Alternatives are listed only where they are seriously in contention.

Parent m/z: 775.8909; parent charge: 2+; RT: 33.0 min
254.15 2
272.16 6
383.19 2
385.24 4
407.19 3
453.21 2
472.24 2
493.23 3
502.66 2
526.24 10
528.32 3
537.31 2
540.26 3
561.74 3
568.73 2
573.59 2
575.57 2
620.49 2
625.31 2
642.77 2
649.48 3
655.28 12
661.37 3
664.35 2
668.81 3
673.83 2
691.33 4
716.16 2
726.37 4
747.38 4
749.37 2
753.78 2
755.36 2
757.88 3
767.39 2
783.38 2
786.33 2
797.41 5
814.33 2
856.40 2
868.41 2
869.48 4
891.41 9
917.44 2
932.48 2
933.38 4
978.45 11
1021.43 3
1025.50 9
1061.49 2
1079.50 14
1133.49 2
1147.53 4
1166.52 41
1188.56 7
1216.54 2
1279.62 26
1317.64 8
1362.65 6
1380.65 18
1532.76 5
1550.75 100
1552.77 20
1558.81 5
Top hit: GITISTSHVEYESK
Conf.: 99%
Chemical formula: C67H107N17O25 | Calculated mass: 1549.7624 Da | Intensity explained: 70% | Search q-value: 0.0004 | Observed mass: 1549.767 Da | Order not fixed by the main ion series: S13-K14
Ions assigned: 254.15 b3-H2O, 272.16 b3, 385.24 b4, 453.21 int(SHVE), 526.24 y4, 540.26 y9^2, 655.28 y5, 747.38 y13^2, 767.39 precursor-NH3^2, 797.41 b8, 891.41 y7, 978.45 y8, 1025.50 b10, 1061.49 y9-H2O, 1079.50 y9, 1166.52 y10, 1188.56 b11, 1279.62 y11, 1317.64 b12, 1362.65 y12-H2O, 1380.65 y12, 1550.75 precursor

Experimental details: Proteolytic enzyme: trypsin. Instrument used: timsTOF Pro.